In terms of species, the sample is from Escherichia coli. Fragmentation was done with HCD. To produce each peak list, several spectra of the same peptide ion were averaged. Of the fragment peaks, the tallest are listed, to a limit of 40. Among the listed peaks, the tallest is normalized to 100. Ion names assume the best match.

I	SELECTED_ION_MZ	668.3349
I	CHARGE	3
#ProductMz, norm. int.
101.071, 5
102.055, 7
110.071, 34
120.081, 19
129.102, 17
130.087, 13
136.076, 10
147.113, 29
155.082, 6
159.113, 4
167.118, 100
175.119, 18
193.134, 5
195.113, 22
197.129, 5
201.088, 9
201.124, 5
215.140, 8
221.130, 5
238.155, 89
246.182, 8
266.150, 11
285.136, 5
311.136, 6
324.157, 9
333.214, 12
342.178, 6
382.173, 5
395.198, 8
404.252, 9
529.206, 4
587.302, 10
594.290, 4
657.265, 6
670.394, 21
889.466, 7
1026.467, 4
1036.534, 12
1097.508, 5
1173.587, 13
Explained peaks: {"imm. Q": 101.071, "imm. E": 102.055, "imm. H": 110.071, "imm. F": 120.081, "y1-H2O": 129.102, "y1-NH3": 130.087, "y1": 147.113, "b2-CH4SO": 197.129, "y2": 246.182, "y3": 333.214, "y4": 404.252, "internal HFED": 529.206, "y10^2+": 587.302, "y8": 889.466, "y9": 1036.534, "y10": 1173.587}
Candidate sequences:
- M(+15.99)IEAGAAAVHFEDQLASVK (90%)
Formula: C87H139N23O29S
Theoretical neutral mass: 2001.9830 Da
Intensity explained: 36%
Bonds covered: 7 of 18